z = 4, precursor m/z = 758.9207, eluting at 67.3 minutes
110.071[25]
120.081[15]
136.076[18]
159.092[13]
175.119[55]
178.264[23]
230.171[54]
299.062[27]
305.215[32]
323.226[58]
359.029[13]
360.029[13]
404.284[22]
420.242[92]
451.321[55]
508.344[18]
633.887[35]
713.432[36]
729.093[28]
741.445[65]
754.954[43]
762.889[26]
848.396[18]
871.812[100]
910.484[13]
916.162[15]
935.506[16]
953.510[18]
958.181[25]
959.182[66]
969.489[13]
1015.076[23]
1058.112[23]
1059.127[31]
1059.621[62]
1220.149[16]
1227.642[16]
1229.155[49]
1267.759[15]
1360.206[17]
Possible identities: {"(tmtpro)-DPSEDK(tmtpro)EDIEGNLLRPTGVALR": "probable, 90%"}
Modifications: a TMTpro tag on the N-terminus and a TMTpro tag on K6
Chemical formula: C118[13C]14H220N32[15N]4O44
Calculated mass: 3031.6435 Da
Precursor mass error: +3.4 ppm
Intensity explained: 37%
Bond coverage: 7 of 21
Neutral mass: 3031.654 Da
Explained peaks: [(175.119, "y1"), (305.215, "intact tag"), (420.242, "b1"), (633.887, "y12++"), (713.432, "y7"), (729.093, "y17+++"), (754.954, "y14++"), (762.889, "b8++"), (848.396, "b5"), (871.812, "y21+++"), (969.489, "b12++")]

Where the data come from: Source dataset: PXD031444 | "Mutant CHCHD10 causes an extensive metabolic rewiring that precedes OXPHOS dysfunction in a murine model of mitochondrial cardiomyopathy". This sample is of Mus musculus origin. The digestion used trypsin. Spectra from Orbitrap Fusion Lumos, fragmentation method HCD.